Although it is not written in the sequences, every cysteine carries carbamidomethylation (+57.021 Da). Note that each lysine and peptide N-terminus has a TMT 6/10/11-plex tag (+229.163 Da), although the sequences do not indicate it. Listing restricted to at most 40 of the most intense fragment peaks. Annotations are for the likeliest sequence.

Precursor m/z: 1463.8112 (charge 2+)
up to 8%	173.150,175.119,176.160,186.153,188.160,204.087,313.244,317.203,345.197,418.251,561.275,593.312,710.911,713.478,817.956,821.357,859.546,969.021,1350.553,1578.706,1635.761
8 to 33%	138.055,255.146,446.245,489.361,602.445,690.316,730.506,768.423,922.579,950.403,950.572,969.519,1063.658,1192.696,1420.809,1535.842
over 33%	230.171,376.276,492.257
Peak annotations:
mz,ion
230.171,tag ion
317.203,b1
376.276,y1
418.251,a2
446.245,b2
489.361,y2
593.312,b3
602.445,y3
713.478,y4-NH3
730.506,y4
768.423,b9^2
817.956,b10^2
859.546,y5
922.579,a4
950.572,b4
969.021,b13^2
969.519,b13^2 M+1
1063.658,b5
1192.696,b6
1420.809,b8
1535.842,b9
Proposed peptides:
1) SEFKLELDDVTSNMEQIIK (high, 99%)
Molecular formula: C121[13C]12H219N26[15N]3O41S; Error: +3.4 ppm; Cleavages seen: 15 of 18

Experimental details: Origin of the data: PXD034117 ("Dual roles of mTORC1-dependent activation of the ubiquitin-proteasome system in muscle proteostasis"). Sample origin: Mus musculus. Recorded for this sample: material: skeletal muscle. Digestion: trypsin. The instrument was Q Exactive HF.